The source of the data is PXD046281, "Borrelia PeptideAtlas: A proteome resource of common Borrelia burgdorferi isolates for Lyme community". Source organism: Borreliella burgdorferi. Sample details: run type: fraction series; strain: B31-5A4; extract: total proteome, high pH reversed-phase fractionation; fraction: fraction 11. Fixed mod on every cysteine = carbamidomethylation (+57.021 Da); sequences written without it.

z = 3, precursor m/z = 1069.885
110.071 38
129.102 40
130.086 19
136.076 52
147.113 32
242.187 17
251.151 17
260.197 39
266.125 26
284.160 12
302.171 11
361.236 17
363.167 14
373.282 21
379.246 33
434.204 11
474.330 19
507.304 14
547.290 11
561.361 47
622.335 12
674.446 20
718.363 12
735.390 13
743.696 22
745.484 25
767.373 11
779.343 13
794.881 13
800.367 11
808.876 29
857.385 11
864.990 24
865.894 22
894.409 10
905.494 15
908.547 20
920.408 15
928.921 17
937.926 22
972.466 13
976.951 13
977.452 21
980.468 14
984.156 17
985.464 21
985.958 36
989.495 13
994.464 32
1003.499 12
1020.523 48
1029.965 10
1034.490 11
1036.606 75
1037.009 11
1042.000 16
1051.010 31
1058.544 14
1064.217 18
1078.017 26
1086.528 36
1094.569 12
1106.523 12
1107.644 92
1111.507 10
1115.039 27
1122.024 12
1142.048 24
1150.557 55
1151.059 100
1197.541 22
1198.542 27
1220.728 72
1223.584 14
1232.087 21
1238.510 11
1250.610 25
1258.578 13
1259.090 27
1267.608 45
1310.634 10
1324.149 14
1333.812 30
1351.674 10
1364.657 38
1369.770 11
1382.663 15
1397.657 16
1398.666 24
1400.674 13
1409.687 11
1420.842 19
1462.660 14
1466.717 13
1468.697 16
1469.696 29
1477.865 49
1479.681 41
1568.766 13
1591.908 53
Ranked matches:
  KIHQNNGLDTENN[Deamidated]HNGSLLAGAYAISTLIK - 55%
  KIHQNNGLDTEN[Deamidated]NHNGSLLAGAYAISTLIK - 45%
Localization is not certain.
Precursor neutral mass: 3206.633 Da
Fragment matches, taking the likeliest candidate:
ion	m/z
immonium H	110.071
y1-H2O	129.102
y1-NH3	130.086
immonium Y	136.076
y1	147.113
b2	242.187
IH internal	251.151
y2	260.197
HQ internal	266.125
b5-H2O++	302.171
b3-H2O	361.236
AGAY internal	363.167
y3	373.282
b3	379.246
y4	474.330
b4	507.304
y5	561.361
y6	674.446
b6-NH3	718.363
b6	735.390
y7	745.484
b14-NH3++	800.367
b14++	808.876
b15-NH3++	857.385
y17++	864.990
b15++	865.894
b16++	894.409
b8	905.494
y8	908.547
b17-H2O++	928.921
b17++	937.926
b18-H2O++	985.464
b18-NH3++	985.958
y28+++	989.495
b18++	994.464
b9-NH3	1003.499
b9	1020.523
y10	1036.606
b19-H2O++	1042.000
b19++	1051.010
precursor-NH3+++	1064.217
b20-NH3++	1078.017
b20++	1086.528
y21++	1094.569
b21-NH3++	1106.523
y11	1107.644
b21++	1115.039
b22-NH3++	1142.048
b22++	1150.557
b22++ isotope	1151.059
y12	1220.728
b23-NH3++	1223.584
b23++	1232.087
b11	1250.610
b24-NH3++	1259.090
b24++	1267.608
b25++	1324.149
y13	1333.812
b12	1364.657
b27-NH3++	1409.687
y14	1420.842
b13-NH3	1462.660
y15	1477.865
b13	1479.681
y16	1591.908